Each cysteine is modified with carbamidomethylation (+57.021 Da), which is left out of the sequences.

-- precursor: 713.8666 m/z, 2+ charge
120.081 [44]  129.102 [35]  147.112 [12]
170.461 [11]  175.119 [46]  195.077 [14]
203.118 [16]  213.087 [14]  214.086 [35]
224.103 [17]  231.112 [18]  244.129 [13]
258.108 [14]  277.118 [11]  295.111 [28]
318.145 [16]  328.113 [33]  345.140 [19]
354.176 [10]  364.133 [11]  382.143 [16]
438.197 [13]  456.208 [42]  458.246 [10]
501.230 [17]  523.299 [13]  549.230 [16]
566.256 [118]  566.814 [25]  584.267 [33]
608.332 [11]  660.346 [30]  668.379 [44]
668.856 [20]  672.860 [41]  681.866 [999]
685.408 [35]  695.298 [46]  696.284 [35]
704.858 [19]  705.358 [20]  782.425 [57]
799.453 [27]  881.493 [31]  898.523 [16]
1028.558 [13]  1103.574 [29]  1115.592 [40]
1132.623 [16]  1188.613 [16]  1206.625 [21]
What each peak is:
175.119,y1
685.408,y6
799.453,y7
898.523,y8
523.299,y9(2+)
1132.623,y10
566.814,y10(2+)
295.111,b2
382.143,b3
458.246,y4-NH3
668.379,y6-NH3
782.425,y7-NH3
881.493,y8-NH3
1028.558,y9-NH3
1115.592,y10-NH3
231.112,b2-CH4SO
318.145,b3-CH4SO
364.133,b3-H2O
1188.613,b11-CH4SO
681.866,p-CH4SO(2+)
704.858,p-H2O(2+)
705.358,p-NH3(2+)
120.081,F immonium
Candidates, best first:
#1 FM[Oxidation]SFVNPLSGRR (prob. 99%)
PTMs: oxidation on M2; Formula: C63H99N19O17S; Monoisotopic mass: 1425.7187 Da; Error: -0.0 ppm; Share of listed intensity explained: 68%; Bond coverage: 6 of 11; Taxon: Homo sapiens

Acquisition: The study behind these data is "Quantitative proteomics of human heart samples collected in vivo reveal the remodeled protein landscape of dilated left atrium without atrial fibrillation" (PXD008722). Organism(s): Homo sapiens. The sample: material: right atrium biopsy; clinical group: mitral valve regurgitation; fraction: 8. The enzyme used for digestion was trypsin. Acquired on Q Exactive with HCD.